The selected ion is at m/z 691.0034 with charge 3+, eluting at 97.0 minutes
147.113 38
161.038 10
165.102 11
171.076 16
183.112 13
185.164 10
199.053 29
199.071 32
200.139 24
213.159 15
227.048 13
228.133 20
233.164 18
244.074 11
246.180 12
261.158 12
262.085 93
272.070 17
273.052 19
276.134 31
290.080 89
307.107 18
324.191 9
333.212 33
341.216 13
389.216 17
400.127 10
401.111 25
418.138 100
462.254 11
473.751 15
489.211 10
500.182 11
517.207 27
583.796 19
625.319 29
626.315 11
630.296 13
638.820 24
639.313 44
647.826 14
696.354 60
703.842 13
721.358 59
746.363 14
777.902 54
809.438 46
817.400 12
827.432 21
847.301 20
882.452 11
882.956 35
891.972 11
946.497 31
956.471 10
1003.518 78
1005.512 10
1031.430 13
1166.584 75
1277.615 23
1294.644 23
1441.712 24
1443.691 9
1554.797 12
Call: C(cam)EQVLFQYGHLAYESVK (prob. 0.99)
Modifications: carbamidomethylation on C1; Monoisotopic mass: 2069.9881 Da; Error: +0.1 ppm; Share of listed intensity explained: 82%; Cleavages seen: 15 of 16; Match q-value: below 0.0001; Protein: Glycerol dehydrogenase (gldA, A0ABM5LTC0); Taxon: Bacillus atrophaeus
Matched peaks: y1+ = 147.113; y2+ = 246.180; y3+ = 333.212; y4+ = 462.254; y5+ = 625.319; y6+ = 696.354; y7+ = 809.438; y8+ = 946.497; y8++ = 473.751; y9+ = 1003.518; y10+ = 1166.584; y10++ = 583.796; y11+ = 1294.644; y11++ = 647.826; y12+ = 1441.712; y12++ = 721.358; y13+ = 1554.797; y13++ = 777.902; y14++ = 827.432; b2+ = 290.080; b3+ = 418.138; b4+ = 517.207; b5+ = 630.296; y11-NH3+ = 1277.615; y11-H2O++ = 638.820; y11-NH3++ = 639.313; y15-H2O++ = 882.452; y15-NH3++ = 882.956; b2-H2O+ = 272.070; b3-H2O+ = 400.127; b3-NH3+ = 401.111; b4-NH3+ = 500.182; a2+ = 262.085; a4+ = 489.211; int VL-CO = 185.164; int QV-CO = 200.139; int VL = 213.159; int QV = 228.133; int LF-CO = 233.164; int LF = 261.158; int FQ = 276.134; int QVL = 341.216; int LFQ = 389.216

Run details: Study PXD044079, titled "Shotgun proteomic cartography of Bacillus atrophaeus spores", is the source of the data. Taxon: Bacillus atrophaeus ATCC 9372. Shotgun proteomics was used to catalogue the proteome of Bacillus atrophaeus spores, a biological indicator used to test decontamination procedures. Four spore protein samples were analysed. The sample: strain: ATCC 9372; material: spores; extract: SDS-PAGE single band, trypsin digest. Peptides were produced with trypsin as the protease. The mass spectrometer used for acquisition was Q Exactive HF.